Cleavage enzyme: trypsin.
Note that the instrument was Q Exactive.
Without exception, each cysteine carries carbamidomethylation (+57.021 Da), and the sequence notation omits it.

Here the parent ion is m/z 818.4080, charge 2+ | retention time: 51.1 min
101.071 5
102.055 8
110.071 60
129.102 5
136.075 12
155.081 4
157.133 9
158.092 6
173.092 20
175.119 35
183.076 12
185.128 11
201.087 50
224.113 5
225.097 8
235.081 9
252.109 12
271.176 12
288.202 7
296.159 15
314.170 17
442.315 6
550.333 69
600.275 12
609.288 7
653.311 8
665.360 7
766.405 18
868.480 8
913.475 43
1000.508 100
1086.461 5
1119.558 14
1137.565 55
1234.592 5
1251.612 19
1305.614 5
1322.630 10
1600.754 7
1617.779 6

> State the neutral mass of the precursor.
Mass (neutral) 1634.801 Da, computed as (m/z − 1.00728) × 2.

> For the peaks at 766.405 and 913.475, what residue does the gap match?
The distance between the peaks is 147.070, which fits the residue mass of phenylalanine (F), 147.068.

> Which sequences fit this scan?
EALANHSFTDYVIR
Chance of being right: 0.99

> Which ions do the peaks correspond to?
a1 at 102.055, immonium H at 110.071, immonium Y at 136.075, int. AL-CO at 157.133, y1-NH3 at 158.092, a2 at 173.092, y1 at 175.119, b2-H2O at 183.076, int. AL at 185.128, b2 at 201.087, int. NH-CO at 224.113, int. HS at 225.097, int. NH at 252.109, y2-NH3 at 271.176, y2 at 288.202, b3-H2O at 296.159, b3 at 314.170, y4 at 550.333, y11-NH3^2+ at 653.311, y5 at 665.360, y6 at 766.405, y7 at 913.475, y8 at 1000.508, y9-H2O at 1119.558, y9 at 1137.565, y10-NH3 at 1234.592, y10 at 1251.612, y11-NH3 at 1305.614

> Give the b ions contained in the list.
b2 and b3.

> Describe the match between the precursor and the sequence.
Taking 818.4099 as the calculated m/z, the error equals -2.3 ppm.